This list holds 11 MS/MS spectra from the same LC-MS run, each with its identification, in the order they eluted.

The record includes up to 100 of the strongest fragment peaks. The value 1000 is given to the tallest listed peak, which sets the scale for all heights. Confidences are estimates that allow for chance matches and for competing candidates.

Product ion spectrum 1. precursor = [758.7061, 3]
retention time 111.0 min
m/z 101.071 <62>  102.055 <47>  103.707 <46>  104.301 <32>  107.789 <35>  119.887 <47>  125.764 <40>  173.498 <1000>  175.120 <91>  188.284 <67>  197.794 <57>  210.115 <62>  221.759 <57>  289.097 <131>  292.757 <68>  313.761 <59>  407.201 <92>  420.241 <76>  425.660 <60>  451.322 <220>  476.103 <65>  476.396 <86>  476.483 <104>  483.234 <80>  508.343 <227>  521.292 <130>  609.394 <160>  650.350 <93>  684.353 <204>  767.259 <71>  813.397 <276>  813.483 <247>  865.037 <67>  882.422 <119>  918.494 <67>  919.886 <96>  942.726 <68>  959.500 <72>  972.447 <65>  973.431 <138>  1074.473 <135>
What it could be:
#1 [+304.2071]-DTYEC[+57.0215]TC[+57.0215]QVGFTGK[+304.2071]: 99%
Labelled peaks:
451.32	y(1)
508.34	y(2)
609.39	y(3)
813.48	y(5)
420.24	b(1)
521.29	b(2)
684.35	b(3)
813.40	b(4)
973.43	b(5)
1074.47	b(6)
101.07	immonium Q
102.06	immonium E

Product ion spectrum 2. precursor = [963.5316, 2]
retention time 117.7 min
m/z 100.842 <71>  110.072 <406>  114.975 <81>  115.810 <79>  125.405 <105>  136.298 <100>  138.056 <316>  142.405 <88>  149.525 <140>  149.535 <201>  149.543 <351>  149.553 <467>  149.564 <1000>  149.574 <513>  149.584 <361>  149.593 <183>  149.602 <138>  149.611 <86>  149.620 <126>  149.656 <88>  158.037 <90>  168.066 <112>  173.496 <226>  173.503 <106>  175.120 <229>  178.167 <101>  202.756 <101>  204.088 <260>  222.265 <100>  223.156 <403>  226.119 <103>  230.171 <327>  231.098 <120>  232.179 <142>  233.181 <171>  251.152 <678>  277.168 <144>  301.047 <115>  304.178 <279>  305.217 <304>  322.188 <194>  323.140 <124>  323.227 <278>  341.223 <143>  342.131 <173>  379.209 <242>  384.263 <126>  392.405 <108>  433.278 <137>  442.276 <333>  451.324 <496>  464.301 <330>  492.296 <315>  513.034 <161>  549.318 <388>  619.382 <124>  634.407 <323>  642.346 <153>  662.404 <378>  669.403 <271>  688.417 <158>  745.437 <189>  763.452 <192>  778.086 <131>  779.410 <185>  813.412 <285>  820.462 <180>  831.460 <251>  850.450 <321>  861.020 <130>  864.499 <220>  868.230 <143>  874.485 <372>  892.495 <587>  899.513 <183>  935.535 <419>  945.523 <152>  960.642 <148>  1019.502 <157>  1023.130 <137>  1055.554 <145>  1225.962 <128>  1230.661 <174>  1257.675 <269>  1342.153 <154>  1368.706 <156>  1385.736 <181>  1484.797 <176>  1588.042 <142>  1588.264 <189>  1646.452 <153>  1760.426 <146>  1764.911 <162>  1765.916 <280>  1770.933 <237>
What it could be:
#1 [+304.2071]-HVQPTLDLTEAELR: 90%
Labelled peaks:
175.12	y(1)
831.46	y(7)
1257.68	y(11)
1385.74	y(12)
1484.80	y(13)
442.28	b(1)
669.40	b(3)
1368.71	y(12)-NH3
110.07	immonium H
305.22	tag ion

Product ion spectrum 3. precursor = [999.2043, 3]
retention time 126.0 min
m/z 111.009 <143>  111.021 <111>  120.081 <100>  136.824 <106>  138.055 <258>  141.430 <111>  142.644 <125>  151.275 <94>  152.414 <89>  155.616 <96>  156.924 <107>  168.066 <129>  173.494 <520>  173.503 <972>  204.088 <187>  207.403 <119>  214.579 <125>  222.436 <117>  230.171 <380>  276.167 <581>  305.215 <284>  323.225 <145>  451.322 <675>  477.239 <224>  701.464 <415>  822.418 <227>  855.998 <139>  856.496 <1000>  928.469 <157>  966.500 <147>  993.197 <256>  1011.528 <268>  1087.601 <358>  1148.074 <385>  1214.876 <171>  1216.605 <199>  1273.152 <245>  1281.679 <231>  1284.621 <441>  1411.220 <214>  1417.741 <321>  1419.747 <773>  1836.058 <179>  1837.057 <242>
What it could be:
#1 [+304.2071]-EATTDFTVDSRPLTQVGGDHIK[+304.2071]: 90%
Labelled peaks:
451.32	y(1)
701.46	y(3)
856.50	y(13)^2
1087.60	y(17)^2
1281.68	y(21)^2
822.42	b(5)
1284.62	b(9)
1148.07	b(19)^2
1216.61	b(20)^2
1273.15	b(21)^2
993.20	prec-H2O^3
120.08	immonium F
305.22	tag ion

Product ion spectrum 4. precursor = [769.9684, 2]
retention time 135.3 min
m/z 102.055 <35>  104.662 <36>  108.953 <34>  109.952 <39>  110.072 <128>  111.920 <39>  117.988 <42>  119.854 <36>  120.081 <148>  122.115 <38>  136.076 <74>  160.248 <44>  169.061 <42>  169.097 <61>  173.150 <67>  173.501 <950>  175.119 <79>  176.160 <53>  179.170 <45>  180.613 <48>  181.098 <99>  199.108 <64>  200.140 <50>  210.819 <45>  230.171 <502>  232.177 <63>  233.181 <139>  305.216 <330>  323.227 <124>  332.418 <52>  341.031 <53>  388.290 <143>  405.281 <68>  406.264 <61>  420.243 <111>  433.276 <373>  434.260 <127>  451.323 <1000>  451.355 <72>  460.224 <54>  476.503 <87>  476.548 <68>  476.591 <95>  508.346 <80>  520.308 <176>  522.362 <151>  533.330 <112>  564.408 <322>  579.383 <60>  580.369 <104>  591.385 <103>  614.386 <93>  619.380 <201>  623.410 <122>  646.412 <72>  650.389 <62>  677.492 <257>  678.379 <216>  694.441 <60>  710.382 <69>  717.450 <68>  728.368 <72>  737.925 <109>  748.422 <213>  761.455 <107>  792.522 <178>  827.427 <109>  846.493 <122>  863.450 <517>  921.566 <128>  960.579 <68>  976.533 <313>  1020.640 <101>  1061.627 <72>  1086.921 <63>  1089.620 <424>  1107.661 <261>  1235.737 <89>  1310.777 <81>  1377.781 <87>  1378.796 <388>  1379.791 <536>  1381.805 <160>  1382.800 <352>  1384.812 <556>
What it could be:
#1 [+304.2071]-EVIAEIEK[+304.2071]: 90%
Labelled peaks:
451.32	y(1)
580.37	y(2)
434.26	b(1)
533.33	b(2)
646.41	b(3)
717.45	b(4)
846.49	b(5)
406.26	a(1)
761.46	prec-NH3^2
102.06	immonium E
305.22	tag ion
Probably mixed in: [+304.2071]-QSVEDILK[+304.2071] [z=2] - b(2) 520.31, y(2) 564.41, b(3) 619.38, y(3) 677.49, b(4) 748.42, y(4) 792.52, b(5) 863.45, y(5) 921.57, b(6) 976.53, y(6) 1020.64, b(7) 1089.62, y(7) 1107.66

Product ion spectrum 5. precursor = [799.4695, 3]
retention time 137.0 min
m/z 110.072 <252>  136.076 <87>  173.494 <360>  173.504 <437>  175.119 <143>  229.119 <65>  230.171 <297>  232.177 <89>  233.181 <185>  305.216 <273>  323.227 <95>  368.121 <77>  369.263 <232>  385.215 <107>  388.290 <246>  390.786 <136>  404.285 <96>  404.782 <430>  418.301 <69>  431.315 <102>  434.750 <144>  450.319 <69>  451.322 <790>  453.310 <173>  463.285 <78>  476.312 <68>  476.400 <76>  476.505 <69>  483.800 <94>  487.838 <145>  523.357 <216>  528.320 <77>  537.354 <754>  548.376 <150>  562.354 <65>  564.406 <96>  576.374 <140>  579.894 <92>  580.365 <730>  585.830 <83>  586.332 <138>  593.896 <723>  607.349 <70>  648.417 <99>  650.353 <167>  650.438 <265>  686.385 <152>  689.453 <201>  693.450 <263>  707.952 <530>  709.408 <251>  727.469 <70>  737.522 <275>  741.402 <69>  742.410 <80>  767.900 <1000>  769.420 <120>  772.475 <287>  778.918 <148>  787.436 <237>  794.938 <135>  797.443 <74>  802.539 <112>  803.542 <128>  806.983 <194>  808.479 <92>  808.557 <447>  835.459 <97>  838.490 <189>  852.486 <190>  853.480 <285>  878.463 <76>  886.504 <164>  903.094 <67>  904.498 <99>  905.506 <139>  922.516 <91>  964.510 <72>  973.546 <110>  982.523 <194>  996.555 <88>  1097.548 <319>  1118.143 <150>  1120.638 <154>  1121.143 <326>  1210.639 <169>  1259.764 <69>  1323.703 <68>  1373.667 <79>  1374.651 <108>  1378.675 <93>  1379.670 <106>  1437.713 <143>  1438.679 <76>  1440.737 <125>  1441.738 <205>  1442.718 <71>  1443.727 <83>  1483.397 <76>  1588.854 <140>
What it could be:
#1 [+304.2071]-K[+304.2071]APPALIDEC[+57.0215]IEK[+304.2071]: 99%
Labelled peaks:
451.32	y(1)
580.37	y(2)
693.45	y(3)
853.48	y(4)
982.52	y(5)
1097.55	y(6)
1210.64	y(7)
1588.85	y(11)
794.94	y(11)^2
737.52	b(1)
369.26	b(1)^2
808.56	b(2)
404.78	b(2)^2
453.31	b(3)^2
537.35	b(5)^2
593.90	b(6)^2
650.44	b(7)^2
707.95	b(8)^2
772.48	b(9)^2
852.49	b(10)^2
973.55	b(12)^2
562.35	y(2)-H2O
964.51	y(5)-H2O
229.12	int(ID)
607.35	int(PPALID)
305.22	tag ion

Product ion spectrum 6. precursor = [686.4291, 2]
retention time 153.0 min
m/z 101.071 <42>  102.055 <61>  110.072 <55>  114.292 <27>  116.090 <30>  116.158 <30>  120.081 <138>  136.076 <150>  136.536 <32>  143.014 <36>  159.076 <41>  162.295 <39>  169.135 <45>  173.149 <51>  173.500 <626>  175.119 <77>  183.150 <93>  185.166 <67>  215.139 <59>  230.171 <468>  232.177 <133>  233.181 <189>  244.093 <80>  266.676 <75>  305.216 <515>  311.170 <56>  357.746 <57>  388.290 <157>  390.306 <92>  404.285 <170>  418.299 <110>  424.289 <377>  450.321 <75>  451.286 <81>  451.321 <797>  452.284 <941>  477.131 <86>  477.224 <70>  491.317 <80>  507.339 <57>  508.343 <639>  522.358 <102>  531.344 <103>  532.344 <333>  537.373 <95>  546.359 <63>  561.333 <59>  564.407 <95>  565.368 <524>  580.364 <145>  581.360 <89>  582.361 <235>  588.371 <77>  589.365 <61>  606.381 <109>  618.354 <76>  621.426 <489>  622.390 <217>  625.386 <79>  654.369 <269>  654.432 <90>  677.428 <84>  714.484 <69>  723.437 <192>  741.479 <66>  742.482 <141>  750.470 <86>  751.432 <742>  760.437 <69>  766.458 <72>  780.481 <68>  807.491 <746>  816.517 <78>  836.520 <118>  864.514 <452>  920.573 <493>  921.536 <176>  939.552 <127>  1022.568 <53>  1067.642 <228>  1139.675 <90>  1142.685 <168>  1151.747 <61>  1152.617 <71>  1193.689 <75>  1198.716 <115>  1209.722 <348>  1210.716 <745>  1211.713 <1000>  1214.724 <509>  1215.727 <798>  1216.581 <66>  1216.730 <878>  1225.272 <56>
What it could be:
#1 [+304.2071]-FIGELGK[+304.2071]: 99%
Labelled peaks:
451.32	y(1)
508.34	y(2)
621.43	y(3)
750.47	y(4)
807.49	y(5)
920.57	y(6)
452.28	b(1)
565.37	b(2)
622.39	b(3)
751.43	b(4)
864.51	b(5)
921.54	b(6)
491.32	y(2)-NH3
424.29	a(1)
537.37	a(2)
723.44	a(4)
836.52	a(5)
677.43	prec-H2O^2
102.06	immonium E
120.08	immonium F
305.22	tag ion

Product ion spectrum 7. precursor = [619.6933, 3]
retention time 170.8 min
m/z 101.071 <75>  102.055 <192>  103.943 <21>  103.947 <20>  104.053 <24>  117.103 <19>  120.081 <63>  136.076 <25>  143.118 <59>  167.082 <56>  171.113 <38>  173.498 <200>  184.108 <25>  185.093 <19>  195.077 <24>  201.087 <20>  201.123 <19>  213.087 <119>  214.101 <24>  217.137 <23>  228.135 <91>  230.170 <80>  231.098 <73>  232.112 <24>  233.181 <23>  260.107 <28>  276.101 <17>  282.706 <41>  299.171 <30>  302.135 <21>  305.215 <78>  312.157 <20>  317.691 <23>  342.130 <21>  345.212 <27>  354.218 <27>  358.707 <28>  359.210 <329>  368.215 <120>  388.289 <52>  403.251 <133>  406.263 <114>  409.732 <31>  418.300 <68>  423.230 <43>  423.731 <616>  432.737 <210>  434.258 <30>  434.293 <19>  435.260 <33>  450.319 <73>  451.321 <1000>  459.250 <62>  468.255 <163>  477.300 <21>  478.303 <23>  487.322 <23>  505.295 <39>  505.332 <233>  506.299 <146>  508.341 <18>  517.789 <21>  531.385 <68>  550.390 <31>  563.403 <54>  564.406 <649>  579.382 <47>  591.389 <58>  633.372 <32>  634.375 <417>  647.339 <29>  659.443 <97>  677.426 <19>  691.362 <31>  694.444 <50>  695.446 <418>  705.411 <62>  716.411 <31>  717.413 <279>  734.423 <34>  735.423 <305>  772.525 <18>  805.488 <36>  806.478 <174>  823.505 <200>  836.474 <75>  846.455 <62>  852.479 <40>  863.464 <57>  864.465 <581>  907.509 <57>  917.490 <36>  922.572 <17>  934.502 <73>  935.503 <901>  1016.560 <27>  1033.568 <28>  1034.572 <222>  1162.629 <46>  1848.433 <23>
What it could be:
#1 [+304.2071]-TVETEAVQMLK[+304.2071]: 99%
Labelled peaks:
451.32	y(1)
564.41	y(2)
282.71	y(2)^2
695.45	y(3)
823.51	y(4)
922.57	y(5)
406.26	b(1)
505.33	b(2)
634.38	b(3)
735.42	b(4)
864.47	b(5)
935.50	b(6)
1034.57	b(7)
1162.63	b(8)
434.29	y(1)-NH3
806.48	y(4)-NH3
487.32	b(2)-H2O
717.41	b(4)-H2O
846.46	b(5)-H2O
917.49	b(6)-H2O
1016.56	b(7)-H2O
836.47	a(5)
907.51	a(6)
143.12	int(AV-CO)
171.11	int(AV)
201.09	int(EA)
213.09	int(ET-H2O)
228.14	int(VQ)
231.10	int(ET)
232.11	int(QM-CO)
260.11	int(QM)
299.17	int(AVQ)
302.14	int(TEA)
101.07	immonium Q
102.06	immonium E
104.05	immonium M
305.22	tag ion

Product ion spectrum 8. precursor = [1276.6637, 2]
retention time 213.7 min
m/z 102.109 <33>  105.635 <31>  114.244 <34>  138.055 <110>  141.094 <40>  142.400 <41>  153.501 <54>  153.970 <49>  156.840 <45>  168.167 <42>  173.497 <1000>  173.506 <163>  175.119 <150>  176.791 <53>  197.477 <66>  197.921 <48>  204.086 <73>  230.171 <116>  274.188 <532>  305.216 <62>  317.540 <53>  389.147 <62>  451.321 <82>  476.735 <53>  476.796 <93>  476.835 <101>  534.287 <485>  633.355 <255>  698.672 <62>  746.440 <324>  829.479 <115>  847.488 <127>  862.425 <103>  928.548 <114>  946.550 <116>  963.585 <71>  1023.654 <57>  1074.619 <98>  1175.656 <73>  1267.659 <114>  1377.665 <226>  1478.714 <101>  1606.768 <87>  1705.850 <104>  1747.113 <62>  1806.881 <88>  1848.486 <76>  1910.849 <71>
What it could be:
#1 [+304.2071]-NDVITVQTPAFAESVTEGDVR: 99%
Labelled peaks:
175.12	y(1)
274.19	y(2)
862.43	y(8)
1377.67	y(13)
1478.71	y(14)
1606.77	y(15)
1705.85	y(16)
1806.88	y(17)
534.29	b(2)
633.36	b(3)
746.44	b(4)
847.49	b(5)
946.55	b(6)
1074.62	b(7)
1175.66	b(8)
829.48	b(5)-H2O
928.55	b(6)-H2O
1267.66	prec-H2O^2
305.22	tag ion

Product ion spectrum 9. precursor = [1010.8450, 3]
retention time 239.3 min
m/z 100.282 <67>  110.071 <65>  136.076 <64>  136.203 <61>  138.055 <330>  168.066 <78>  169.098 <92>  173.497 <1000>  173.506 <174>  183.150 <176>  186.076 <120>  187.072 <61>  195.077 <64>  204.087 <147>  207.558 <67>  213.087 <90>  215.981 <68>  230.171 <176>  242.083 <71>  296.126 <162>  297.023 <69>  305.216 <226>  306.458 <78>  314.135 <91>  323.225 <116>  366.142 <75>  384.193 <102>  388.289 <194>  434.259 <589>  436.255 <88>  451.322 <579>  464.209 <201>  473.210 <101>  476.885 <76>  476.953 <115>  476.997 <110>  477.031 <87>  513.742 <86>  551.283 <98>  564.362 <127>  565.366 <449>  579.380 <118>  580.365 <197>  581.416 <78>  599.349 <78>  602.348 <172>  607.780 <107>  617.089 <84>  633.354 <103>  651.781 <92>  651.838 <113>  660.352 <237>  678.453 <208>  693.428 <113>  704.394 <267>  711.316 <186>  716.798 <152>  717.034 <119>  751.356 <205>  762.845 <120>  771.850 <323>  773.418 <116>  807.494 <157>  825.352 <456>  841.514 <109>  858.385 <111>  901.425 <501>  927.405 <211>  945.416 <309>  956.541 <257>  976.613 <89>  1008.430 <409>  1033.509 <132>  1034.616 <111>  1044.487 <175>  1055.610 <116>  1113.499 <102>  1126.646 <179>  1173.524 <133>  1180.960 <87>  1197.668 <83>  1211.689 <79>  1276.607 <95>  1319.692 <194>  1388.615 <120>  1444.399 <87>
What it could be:
#1 [+304.2071]-MDC[+57.0215]FSVETNLPLPAGDANTNQK[+304.2071]: 99%
Labelled peaks:
451.32	y(1)
579.38	y(2)
693.43	y(3)
1319.69	y(10)
660.35	y(10)^2
436.26	b(1)
551.28	b(2)
711.32	b(3)
858.39	b(4)
945.42	b(5)
1044.49	b(6)
1173.52	b(7)
1388.62	b(9)
651.84	y(10)-NH3^2
927.41	b(5)-H2O
305.22	tag ion

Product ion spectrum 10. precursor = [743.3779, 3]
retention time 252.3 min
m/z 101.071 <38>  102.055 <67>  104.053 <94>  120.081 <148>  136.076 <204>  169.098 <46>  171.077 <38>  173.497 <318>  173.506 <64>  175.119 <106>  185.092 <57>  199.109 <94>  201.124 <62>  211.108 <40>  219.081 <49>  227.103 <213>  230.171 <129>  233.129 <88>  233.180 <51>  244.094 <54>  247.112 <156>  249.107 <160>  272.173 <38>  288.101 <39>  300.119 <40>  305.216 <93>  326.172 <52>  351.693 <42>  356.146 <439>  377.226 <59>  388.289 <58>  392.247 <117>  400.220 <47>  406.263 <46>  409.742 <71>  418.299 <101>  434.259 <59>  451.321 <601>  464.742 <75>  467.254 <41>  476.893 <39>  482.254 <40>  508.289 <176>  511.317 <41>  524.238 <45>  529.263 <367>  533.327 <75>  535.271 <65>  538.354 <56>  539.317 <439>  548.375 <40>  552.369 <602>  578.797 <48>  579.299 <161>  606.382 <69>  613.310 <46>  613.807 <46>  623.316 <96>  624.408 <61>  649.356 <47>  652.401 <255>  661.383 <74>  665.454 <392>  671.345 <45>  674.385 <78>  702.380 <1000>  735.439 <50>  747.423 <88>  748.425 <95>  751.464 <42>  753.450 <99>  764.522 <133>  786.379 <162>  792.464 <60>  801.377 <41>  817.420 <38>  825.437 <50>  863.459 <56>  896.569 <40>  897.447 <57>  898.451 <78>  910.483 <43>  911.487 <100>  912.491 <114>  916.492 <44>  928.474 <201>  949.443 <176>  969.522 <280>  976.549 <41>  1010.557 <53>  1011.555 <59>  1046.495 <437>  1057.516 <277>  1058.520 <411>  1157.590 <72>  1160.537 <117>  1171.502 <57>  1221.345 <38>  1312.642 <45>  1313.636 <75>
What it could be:
#1 [+304.2071]-SFITTDVNPYYDSFVR: 99%
Labelled peaks:
175.12	y(1)
508.29	y(4)
623.32	y(5)
786.38	y(6)
949.44	y(7)
1046.50	y(8)
1160.54	y(9)
392.25	b(1)
539.32	b(2)
652.40	b(3)
753.45	b(4)
969.52	b(6)
735.44	b(4)-H2O
511.32	a(2)
624.41	a(3)
120.08	immonium F
136.08	immonium Y
305.22	tag ion

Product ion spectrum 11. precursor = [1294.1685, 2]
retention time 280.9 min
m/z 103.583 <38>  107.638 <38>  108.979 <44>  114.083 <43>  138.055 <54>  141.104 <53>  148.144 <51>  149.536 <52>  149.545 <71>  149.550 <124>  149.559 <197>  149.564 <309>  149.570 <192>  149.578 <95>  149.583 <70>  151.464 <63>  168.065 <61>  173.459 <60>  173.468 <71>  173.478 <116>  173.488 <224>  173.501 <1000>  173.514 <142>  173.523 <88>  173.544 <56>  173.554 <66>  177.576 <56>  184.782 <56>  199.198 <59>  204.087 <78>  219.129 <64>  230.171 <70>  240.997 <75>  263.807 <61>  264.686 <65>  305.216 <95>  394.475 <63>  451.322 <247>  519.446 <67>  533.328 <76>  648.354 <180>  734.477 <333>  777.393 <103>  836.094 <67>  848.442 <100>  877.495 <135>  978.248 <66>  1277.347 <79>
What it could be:
#1 [+304.2071]-EVDEALADDLEDSFPSVK[+304.2071]: 90%
Labelled peaks:
451.32	y(1)
734.48	y(4)
533.33	b(2)
648.35	b(3)
777.39	b(4)
848.44	b(5)
305.22	tag ion

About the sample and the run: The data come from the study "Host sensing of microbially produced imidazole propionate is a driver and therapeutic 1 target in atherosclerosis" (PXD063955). Organism: Mus musculus. The peptides come from proteins digested with trypsin. Instrument used: Orbitrap Fusion. Fragmentation used: HCD.